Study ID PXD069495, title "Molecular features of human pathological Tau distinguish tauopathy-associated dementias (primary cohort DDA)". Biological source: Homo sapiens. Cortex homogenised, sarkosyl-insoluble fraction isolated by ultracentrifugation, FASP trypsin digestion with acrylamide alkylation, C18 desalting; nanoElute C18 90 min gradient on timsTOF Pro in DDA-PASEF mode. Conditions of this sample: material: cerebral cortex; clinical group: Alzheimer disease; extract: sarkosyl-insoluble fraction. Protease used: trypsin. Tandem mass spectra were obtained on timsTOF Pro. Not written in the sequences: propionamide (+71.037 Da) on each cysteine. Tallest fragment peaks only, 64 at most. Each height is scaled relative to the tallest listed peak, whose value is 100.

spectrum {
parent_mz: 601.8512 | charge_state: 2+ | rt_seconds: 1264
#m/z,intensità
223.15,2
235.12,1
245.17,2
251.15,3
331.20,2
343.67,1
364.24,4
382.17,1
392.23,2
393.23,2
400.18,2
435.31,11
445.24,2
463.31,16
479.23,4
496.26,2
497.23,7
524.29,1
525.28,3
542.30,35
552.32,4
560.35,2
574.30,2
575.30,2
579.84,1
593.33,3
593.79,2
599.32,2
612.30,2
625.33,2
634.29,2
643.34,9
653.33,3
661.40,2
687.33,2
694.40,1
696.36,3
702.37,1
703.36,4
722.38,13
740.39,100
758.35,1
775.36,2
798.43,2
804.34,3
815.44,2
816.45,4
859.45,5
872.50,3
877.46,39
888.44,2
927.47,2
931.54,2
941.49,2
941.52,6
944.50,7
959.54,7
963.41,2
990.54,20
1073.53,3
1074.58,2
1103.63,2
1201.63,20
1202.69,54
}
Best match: VILHPTPNSPK
Probability correct: 99%
Mods: none | Error: +4.9 ppm | Bonds covered: 9 of 10 | Source protein: Calcium-dependent secretion activator 1 (CADPS, Q9ULU8) | Location: 480-490 | Protein's organism: Homo sapiens | Precursor neutral mass: 1201.688 Da | Order not shown by the fragments: P10-K11
Peak annotations:
y7+ 740.39
precursor+ 1202.69
y8+ 877.46
y5+ 542.30
y9+ 990.54
b4+ 463.31
y7-H2O+ 722.38
a4+ 435.31
y6+ 643.34
b9+ 959.54
b9-H2O+ 941.52
y8-H2O+ 859.45
y10++ 552.32
int. LH 251.15
b8+ 872.50
precursor-NH3++ 593.33
y10+ 1103.63
y3+ 331.20
a9+ 931.54
b5+ 560.35
y6-H2O+ 625.33
y4+ 445.24
b6+ 661.40
int. LH-CO 223.15
y5-H2O+ 524.29